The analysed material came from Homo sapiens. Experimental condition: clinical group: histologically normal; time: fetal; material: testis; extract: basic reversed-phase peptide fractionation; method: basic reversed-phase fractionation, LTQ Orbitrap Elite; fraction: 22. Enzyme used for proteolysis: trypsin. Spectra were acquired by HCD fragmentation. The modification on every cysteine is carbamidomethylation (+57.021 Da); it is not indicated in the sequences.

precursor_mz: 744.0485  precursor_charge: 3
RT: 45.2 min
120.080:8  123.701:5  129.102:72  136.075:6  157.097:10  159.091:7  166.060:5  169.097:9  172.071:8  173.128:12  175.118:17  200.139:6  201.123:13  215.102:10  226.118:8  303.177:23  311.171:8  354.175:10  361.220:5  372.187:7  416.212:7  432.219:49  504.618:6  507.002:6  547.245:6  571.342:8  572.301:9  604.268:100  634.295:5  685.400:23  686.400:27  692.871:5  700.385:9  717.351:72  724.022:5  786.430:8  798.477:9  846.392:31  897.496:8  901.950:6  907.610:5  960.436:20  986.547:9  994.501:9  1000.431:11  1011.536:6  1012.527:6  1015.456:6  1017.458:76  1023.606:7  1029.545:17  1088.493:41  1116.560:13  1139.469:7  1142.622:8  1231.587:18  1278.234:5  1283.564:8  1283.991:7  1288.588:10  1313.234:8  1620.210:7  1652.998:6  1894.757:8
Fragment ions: 172.071 [internal-GN] | 173.128 [internal-SL-28] | 175.118 [y1] | 201.123 [internal-SL] | 226.118 [b2-17] | 303.177 [y3] | 354.175 [b3-18] | 372.187 [b3] | 432.219 [y4] | 547.245 [y5] | 572.301 [b5] | 604.268 [y6] | 692.871 [b13^2+] | 717.351 [y7] | 846.392 [y8] | 960.436 [y9] | 994.501 [y19^2+] | 1000.431 [y10-17] | 1011.536 [b9-18] | 1012.527 [b9-17] | 1017.458 [y10] | 1029.545 [b9] | 1088.493 [y11]
Top hit: [+43.0058]-AKESLKELSLAGNELGDEGAR [0.99]
Formula: C92H156N28O36
Matched intensity: 57%
Bonds covered: 14 of 20
Source protein: Ribonuclease inhibitor (RNH1, P13489)
Location: 282-302
Species: Homo sapiens
Order taken from the database: A1-K2, S4-L5, K6-S9, G19-A20